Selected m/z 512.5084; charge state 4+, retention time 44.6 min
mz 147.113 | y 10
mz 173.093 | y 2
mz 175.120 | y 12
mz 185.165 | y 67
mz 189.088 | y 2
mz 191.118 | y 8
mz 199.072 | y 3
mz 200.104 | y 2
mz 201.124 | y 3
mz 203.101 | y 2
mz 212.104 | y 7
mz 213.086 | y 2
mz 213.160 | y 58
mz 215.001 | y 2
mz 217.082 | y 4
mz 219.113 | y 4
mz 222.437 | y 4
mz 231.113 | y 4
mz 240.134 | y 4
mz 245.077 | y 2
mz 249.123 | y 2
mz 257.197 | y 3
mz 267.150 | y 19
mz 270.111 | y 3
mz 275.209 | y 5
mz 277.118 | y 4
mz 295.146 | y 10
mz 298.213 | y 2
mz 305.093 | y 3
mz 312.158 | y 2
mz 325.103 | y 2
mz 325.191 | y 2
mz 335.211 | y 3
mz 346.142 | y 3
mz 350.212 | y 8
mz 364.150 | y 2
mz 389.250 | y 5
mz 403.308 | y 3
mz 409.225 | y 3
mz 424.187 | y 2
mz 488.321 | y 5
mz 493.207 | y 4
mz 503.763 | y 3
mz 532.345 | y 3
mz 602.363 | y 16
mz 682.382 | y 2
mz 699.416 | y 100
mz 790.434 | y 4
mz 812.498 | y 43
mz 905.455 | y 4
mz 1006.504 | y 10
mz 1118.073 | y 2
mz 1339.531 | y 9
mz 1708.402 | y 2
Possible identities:
* FFESLAQFATDEEEKKK	0.99
Formula: C93H139N21O31 | Calculated mass: 2045.9946 Da | Share of listed intensity explained: 16% | Bonds covered: 9 of 16 | Organism: Sordaria macrospora | Neutral mass: 2046.004 Da | Order taken from the database: S4-A9
Explained peaks:
y_1 147.11
y_2 275.21
y_3 403.31
y_4 532.35
y_6 790.43
y_7 905.46
y_8 1006.50
y_8^2+ 503.76
b_2 295.15
b_3 424.19
y_2-H2O 257.20
b_4-H2O 493.21
a_2 267.15

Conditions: The sample was sourced from Sordaria macrospora. Conditions of this sample: genotype: wild type; medium: SWG medium. Peptides were produced with trypsin as the protease. Setup: Q Exactive HF, HCD.